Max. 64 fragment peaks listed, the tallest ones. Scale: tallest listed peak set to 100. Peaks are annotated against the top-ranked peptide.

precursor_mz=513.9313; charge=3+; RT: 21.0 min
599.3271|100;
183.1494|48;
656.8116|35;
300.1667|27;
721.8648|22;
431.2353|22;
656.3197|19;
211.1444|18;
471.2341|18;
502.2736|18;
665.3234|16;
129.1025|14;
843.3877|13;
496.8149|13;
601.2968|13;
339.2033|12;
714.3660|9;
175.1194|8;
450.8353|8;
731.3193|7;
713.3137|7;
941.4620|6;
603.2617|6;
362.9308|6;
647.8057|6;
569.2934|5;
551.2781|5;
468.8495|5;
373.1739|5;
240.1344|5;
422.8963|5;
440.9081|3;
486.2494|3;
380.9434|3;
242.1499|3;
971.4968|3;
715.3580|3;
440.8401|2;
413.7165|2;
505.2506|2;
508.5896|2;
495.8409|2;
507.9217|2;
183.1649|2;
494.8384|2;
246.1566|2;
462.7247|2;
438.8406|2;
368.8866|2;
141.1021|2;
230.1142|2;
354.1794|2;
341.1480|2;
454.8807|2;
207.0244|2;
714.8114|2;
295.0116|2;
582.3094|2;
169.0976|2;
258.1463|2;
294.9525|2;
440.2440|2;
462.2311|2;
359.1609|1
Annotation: 175.1194 y1 +R, 246.1566 y2 +A, 431.2353 y4 +GQ, 502.2736 y5 +A, 599.3271 y6 +P, 300.1667 y6++, 843.3877 y8 +ED, 971.4968 y9 +K, 486.2494 y9++, 601.2968 y11++ +TE, 665.3234 y12++ +Q, 721.8648 y13++ +L, 211.1444 b2 +PL, 339.2033 b3 +Q, 569.2934 b5 +TE, 413.7165 b7++ +KE, 941.4620 b8 +D, 471.2341 b8++, 656.3197 y12-H2O++, 656.8116 y12-NH3++, 551.2781 b5-H2O, 462.2311 b8-H2O++, 462.7247 b8-NH3++, 183.1494 a2, 507.9217 parent-H2O+++, 141.1021 PA-CO internal, 169.0976 PA internal, 230.1142 QT internal, 240.1344 EK-H2O internal, 242.1499 LQ internal, 258.1463 EK internal, 341.1480 DPAG internal, 354.1794 PAGQ internal, 373.1739 KED internal
Call: PLQTEKEDPAGQAR, probability 99%
Mods: none
Molecular formula: C64H106N20O24
Monoisotopic mass: 1538.7689 Da
Share of listed intensity explained: 78%
Protein's organism: Homo sapiens
Neutral mass: 1538.772 Da
Order not fixed by the main ion series: T4-E5, G11-Q12

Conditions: Biological source: Homo sapiens. Precursors were fragmented using HCD.